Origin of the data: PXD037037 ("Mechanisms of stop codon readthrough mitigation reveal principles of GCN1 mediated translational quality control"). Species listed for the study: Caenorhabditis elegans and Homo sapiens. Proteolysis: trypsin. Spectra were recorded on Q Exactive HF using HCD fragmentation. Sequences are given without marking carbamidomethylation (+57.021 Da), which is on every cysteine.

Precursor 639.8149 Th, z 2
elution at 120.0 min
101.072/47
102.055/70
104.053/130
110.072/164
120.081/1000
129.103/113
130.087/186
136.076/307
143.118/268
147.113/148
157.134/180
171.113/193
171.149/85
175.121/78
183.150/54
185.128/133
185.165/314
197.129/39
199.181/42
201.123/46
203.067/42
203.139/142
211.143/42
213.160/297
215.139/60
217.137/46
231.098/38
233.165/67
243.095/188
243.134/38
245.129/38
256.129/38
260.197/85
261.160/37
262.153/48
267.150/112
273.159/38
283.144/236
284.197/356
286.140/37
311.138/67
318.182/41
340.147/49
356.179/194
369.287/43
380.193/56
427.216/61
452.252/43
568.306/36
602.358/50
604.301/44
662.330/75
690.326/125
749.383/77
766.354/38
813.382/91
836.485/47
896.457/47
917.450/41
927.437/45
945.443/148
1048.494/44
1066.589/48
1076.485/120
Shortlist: {"FYLEHPSAMLA": "60%", "none of these": "40%"}
Fragment annotation:
- imm. E, 102.055
- imm. M, 104.053
- imm. H, 110.072
- imm. F, 120.081
- imm. Y, 136.076
- y2-H2O, 185.128
- y2, 203.139
- internal-PSA, 256.129
- a2, 283.144
- b2, 311.138
- internal-LEH, 380.193
- a5, 662.330
- b5, 690.326
- a8, 917.450
- b8-H2O, 927.437
- b8, 945.443
- a9, 1048.494
- b9, 1076.485